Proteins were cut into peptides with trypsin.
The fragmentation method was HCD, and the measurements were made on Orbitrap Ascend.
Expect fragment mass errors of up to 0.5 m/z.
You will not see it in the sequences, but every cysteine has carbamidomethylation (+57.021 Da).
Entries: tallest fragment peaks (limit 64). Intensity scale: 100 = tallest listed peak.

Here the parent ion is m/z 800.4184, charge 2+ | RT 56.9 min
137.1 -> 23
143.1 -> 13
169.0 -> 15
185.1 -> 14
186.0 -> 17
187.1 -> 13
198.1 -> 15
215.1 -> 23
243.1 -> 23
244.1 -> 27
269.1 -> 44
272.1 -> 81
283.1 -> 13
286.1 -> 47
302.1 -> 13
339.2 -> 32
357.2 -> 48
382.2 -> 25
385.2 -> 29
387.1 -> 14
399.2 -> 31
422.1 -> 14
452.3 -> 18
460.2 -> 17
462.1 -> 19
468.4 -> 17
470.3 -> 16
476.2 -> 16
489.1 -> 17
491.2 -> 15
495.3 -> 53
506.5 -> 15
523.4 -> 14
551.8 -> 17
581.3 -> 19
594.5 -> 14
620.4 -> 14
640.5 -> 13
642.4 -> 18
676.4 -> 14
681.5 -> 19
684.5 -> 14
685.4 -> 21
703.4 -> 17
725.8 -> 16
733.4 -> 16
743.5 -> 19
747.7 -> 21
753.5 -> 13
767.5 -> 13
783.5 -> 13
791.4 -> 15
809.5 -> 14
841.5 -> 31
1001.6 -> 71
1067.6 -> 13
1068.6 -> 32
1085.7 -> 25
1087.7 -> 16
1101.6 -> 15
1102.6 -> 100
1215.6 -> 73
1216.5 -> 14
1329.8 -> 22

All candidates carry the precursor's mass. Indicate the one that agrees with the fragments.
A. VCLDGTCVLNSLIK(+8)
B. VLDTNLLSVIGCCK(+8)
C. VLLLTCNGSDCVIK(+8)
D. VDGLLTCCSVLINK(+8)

Result: D, VDGLLTCCSVLINK(+8).

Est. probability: 0.99
Explained peaks:
m/z 137.1: y1-H2O+
m/z 215.1: b2+
m/z 244.1: a3+
m/z 269.1: y2+
m/z 272.1: b3+
m/z 357.2: a4+
m/z 382.2: y3+
m/z 385.2: b4+
m/z 470.3: a5+
m/z 495.3: y4+
m/z 551.8: y9++
m/z 581.3: b6-H2O+
m/z 594.5: y5+
m/z 681.5: y6+
m/z 791.4: p-H2O++
m/z 841.5: y7+
m/z 1001.6: y8+
m/z 1102.6: y9+
m/z 1215.6: y10+
m/z 1216.5: y10+ isotope